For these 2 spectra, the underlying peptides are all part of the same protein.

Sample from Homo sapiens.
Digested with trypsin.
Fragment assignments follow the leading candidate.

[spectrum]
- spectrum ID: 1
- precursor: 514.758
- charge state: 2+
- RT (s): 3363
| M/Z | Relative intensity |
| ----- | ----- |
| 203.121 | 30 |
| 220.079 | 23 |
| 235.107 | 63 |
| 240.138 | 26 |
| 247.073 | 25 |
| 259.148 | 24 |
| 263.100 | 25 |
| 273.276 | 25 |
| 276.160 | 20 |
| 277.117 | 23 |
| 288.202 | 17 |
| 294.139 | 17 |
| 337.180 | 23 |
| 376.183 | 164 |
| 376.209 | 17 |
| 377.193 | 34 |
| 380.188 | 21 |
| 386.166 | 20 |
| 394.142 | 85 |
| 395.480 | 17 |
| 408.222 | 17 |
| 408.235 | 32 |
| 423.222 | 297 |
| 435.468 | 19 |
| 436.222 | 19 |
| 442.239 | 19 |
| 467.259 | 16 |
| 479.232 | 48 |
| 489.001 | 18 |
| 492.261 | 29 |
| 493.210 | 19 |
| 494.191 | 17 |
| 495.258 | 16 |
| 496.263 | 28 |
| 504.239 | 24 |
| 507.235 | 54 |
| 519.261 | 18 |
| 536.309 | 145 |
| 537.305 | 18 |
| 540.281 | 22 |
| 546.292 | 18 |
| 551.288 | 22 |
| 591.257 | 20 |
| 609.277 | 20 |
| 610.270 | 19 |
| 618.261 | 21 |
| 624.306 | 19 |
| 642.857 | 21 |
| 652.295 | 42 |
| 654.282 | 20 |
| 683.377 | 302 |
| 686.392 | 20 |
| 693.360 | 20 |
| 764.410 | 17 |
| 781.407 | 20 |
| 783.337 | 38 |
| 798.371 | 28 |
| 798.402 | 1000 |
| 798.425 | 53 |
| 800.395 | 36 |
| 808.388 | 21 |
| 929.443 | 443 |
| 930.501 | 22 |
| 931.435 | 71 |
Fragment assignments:
* 276.160 = y2 +EK
* 423.222 = y3 +F
* 536.309 = y4 +L
* 683.377 = y5 +F
* 798.402 = y6 +D
* 929.443 = y7 +M
* 493.210 = b4
* 203.121 = a2
* 235.107 = int DF-28
* 247.073 = int MD
* 263.100 = int DF
* 277.117 = int FE
* 394.142 = int MDF
Best candidate: VMDFLFEK (99%)

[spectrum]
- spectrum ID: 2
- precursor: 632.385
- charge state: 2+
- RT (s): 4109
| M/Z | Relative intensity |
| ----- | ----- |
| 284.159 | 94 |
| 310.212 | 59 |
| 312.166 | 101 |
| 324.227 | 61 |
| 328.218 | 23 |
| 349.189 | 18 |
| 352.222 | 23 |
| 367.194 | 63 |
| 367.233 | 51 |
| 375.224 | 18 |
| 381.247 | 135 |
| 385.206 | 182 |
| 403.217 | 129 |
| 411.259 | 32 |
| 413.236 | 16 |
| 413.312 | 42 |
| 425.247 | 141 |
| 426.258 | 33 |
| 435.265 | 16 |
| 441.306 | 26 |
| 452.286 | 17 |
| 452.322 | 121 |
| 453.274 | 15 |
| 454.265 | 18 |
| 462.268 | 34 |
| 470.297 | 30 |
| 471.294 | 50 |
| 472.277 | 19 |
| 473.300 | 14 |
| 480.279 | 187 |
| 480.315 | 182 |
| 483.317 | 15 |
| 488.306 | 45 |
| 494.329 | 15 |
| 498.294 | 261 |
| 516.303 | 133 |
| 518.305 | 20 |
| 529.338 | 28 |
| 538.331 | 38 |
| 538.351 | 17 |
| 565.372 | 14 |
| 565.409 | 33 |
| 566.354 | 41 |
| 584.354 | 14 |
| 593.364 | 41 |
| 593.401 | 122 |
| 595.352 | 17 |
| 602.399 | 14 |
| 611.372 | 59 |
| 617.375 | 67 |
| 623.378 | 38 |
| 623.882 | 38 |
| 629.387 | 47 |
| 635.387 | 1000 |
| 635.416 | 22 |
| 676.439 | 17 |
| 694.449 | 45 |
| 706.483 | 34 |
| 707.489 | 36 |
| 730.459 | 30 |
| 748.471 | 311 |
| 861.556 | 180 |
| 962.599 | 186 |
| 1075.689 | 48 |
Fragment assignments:
* 312.166 = y3 +GVH
* 425.247 = y4 +L
* 538.331 = y5 +L
* 635.387 = y6 +P
* 748.471 = y7 +I
* 861.556 = y8 +L
* 962.599 = y9 +T
* 1075.689 = y10 +L
* 538.351 = y10(2+)
* 403.217 = b4
* 516.303 = b5 +L
* 629.387 = b6 +I
* 529.338 = y10-18(2+)
* 284.159 = b3-18
* 385.206 = b4-18
* 498.294 = b5-18
* 611.372 = b6-18
* 375.224 = a4
* 488.306 = a5
* 623.378 = parent-18(2+)
* 623.882 = parent-17(2+)
* 324.227 = int LIP
* 381.247 = int PLLG
* 441.306 = int LTLI
* 480.315 = int PLLGV
Best candidate: STLTLIPLLGVH (99%)

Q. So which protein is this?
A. Glucagon receptor (GCGR, P47871).

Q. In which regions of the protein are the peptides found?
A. VMDFLFEK (28-35), STLTLIPLLGVH (350-361).

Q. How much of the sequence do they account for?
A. 4%, that is 20 of 477 residues.